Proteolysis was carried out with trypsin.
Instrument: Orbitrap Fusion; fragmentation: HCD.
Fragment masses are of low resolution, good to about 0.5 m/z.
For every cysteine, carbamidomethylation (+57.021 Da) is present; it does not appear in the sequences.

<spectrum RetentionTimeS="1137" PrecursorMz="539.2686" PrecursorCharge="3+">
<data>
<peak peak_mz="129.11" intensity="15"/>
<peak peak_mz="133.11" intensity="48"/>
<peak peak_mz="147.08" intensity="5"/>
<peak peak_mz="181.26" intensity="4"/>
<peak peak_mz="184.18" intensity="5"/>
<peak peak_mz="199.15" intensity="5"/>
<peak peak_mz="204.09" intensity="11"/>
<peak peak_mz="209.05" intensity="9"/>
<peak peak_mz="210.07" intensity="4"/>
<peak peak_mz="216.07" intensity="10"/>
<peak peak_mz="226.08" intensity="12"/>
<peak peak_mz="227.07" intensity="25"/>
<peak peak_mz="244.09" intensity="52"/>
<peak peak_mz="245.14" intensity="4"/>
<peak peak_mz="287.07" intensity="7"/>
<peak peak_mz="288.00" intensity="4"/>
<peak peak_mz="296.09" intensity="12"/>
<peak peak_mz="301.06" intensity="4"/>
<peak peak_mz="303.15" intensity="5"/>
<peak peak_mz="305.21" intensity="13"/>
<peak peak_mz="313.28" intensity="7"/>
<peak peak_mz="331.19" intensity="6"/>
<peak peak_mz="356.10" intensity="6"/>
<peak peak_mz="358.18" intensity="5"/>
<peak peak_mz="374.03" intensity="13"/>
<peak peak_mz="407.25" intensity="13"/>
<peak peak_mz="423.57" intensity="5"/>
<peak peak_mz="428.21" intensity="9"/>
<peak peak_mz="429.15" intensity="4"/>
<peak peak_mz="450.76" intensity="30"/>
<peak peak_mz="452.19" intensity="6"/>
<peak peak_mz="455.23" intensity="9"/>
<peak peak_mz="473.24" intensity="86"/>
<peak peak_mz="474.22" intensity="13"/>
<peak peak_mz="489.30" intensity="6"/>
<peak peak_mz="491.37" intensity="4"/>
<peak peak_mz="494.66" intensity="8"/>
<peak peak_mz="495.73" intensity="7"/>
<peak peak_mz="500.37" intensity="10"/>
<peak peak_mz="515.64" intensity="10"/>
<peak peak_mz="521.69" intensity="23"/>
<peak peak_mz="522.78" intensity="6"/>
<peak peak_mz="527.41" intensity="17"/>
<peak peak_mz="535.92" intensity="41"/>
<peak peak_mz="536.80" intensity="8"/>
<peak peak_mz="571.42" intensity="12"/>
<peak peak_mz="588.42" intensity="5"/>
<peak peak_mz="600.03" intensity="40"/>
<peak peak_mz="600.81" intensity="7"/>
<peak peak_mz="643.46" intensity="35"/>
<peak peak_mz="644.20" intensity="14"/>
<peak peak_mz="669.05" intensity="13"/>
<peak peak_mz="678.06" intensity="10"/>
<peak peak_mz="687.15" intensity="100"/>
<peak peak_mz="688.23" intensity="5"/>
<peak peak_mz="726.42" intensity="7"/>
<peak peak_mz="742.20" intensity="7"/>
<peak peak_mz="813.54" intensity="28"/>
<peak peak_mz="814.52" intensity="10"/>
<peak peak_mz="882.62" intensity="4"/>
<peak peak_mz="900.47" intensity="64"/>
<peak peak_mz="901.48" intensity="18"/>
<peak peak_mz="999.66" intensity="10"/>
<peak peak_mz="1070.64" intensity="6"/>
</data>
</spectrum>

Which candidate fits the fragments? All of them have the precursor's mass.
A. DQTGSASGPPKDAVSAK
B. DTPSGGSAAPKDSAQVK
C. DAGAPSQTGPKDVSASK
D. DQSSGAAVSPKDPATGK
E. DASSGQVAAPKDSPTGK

Option D.

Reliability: 99%
Fragment assignments: [(147.08, "y1+"), (204.09, "y2+"), (305.21, "y3+"), (473.24, "y5+"), (588.42, "y6+"), (813.54, "y8+"), (407.25, "y8++"), (900.47, "y9+"), (999.66, "y10+"), (500.37, "y10++"), (1070.64, "y11+"), (535.92, "y11++"), (571.42, "y12++"), (600.03, "y13++"), (643.46, "y14++"), (687.15, "y15++"), (244.09, "b2+"), (331.19, "b3+"), (129.11, "y1-H2O+"), (287.07, "y3-H2O+"), (358.18, "y4-H2O+"), (455.23, "y5-H2O+"), (491.37, "y10-H2O++"), (678.06, "y15-H2O++"), (226.08, "b2-H2O+"), (227.07, "b2-NH3+"), (726.42, "b16-H2O++"), (216.07, "a2+"), (303.15, "a3+"), (450.76, "y9++ or b10++"), (474.22, "y5+ 13C"), (814.52, "y8+ 13C"), (901.48, "y9+ 13C")]